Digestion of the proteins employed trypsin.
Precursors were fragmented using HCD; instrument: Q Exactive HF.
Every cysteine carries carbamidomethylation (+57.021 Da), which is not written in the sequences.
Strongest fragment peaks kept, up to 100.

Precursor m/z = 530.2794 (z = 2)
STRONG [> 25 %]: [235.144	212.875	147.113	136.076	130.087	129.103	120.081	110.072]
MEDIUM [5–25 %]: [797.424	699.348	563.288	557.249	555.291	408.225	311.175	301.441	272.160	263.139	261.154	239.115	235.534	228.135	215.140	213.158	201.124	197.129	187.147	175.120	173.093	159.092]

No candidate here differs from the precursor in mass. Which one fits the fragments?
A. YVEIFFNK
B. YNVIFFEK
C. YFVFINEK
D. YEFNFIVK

Candidate A: YVEIFFNK. b and y ions matched in the spectrum: 6 for A, 1 for B, 1 for C and 1 for D.

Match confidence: 99%
Peak assignments:
120.081,immonium F
129.103,y1-H2O
130.087,y1-NH3
136.076,immonium Y
147.113,y1
235.144,a2
261.154,y2
263.139,b2
408.225,y3
555.291,y4
797.424,y6